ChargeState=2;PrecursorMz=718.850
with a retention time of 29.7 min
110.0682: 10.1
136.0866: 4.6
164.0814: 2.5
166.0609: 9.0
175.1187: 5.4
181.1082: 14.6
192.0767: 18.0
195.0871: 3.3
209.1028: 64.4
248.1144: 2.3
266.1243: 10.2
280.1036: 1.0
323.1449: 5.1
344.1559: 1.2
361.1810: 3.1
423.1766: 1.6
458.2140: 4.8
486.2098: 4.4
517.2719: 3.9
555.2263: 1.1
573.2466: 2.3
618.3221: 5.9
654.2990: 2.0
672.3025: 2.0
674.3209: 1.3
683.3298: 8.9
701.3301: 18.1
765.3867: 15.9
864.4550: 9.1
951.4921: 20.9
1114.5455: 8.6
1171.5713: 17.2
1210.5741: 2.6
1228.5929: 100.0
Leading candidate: AHGGYSVFTGVGER
Conf.: near certain
Modified residues: none
Chemical formula: C63H93N19O20
Monoisotopic mass: 1435.6844 Da
Bonds covered: 11 of 13
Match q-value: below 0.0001
Source protein: ATP synthase subunit beta (SMACR_04164, A0A8S8ZKG8)
Precursor neutral mass: 1435.685 Da
Annotated peaks: 175.1187 y1+; 181.1082 a2+; 195.0871 internal HG; 209.1028 b2+; 248.1144 b3-H2O+; 266.1243 b3+; 323.1449 b4+; 344.1559 y3-NH3+; 361.1810 y3+; 458.2140 a5+; 486.2098 b5+; 517.2719 y5+; 555.2263 b6-H2O+; 618.3221 y6+; 654.2990 b7-H2O+; 672.3025 b7+; 674.3209 y13-H2O++; 683.3298 y13++; 765.3867 y7+; 864.4550 y8+; 951.4921 y9+; 1114.5455 y10+; 1171.5713 y11+; 1210.5741 y12-H2O+; 1228.5929 y12+

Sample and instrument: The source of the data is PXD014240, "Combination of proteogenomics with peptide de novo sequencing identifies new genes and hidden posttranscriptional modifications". Taxon: Sordaria macrospora. Sample conditions: strain: R19027 (wild type); genotype: wild type; genome: PRJNA391581; material: mycelium; time: 7 days; medium: BMM liquid medium; method: trypsin digestion, pH 8. Digestion: trypsin.